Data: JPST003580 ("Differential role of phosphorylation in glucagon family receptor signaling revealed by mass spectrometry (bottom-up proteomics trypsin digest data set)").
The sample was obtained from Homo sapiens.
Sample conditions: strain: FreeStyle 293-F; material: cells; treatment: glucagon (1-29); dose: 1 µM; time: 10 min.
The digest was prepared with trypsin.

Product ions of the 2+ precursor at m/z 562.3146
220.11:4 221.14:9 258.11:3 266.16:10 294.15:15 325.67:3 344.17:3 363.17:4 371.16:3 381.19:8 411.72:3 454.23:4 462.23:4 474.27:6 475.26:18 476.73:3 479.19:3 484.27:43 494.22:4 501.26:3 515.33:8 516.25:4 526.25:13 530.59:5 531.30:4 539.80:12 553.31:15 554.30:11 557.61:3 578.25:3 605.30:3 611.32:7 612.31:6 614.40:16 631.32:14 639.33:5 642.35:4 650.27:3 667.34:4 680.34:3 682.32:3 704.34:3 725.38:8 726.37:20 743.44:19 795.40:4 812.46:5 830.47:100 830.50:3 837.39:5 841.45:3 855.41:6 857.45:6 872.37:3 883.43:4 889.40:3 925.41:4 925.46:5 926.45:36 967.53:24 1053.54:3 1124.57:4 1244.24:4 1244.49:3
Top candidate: [Carbamidomethyl]-VHSEVVQIR
Assignment confidence: 80%
Next best: another sequence or form [20%]
Neutral mass: 1122.615 Da
What each peak is:
515.33	y4
614.40	y5
743.44	y6
830.47	y7
967.53	y8
484.27	y8 2+
294.15	b2
381.19	b3
475.26	b8 2+
812.46	y7-H2O
363.17	b3-H2O
266.16	a2
553.31	precursor-H2O 2+